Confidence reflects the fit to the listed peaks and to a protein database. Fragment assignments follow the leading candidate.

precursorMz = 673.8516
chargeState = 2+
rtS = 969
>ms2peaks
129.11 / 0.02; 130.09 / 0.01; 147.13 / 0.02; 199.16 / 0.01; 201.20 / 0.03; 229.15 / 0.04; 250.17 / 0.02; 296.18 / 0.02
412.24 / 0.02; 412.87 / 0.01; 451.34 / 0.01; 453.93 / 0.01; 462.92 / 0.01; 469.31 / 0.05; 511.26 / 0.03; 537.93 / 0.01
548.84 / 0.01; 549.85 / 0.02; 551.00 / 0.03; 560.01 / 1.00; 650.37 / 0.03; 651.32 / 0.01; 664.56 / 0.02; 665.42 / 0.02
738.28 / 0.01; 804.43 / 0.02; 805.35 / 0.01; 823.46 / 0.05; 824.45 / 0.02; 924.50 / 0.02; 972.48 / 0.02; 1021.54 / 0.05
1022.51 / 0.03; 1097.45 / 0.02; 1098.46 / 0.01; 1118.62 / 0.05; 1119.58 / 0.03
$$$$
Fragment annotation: y1 (147.13) | y10 (1021.54) | y10^2 (511.26) | y11 (1118.62) | y11^2 (560.01) | b2 (229.15) | y1-H2O (129.11) | a2 (201.20) | y10 iso1 (1022.51) | y11 iso1 (1119.58)
Top candidate: LDPAGSFVPTNTK
Probability: 0.95
PTMs: none; Elemental formula: C60H95N15O20; Monoisotopic mass: 1345.6878 Da; Error: +0.6 ppm; Backbone bonds with an ion: 3 of 12; Order not shown by the fragments: L1-D2, A4-T12

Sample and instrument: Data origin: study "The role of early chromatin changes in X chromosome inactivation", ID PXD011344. Origin (species): Mus musculus. The proteins had been digested by trypsin. The mass spectrometer used was Orbitrap Fusion, with HCD as the fragmentation method. Fragment tolerance: 0.5 m/z.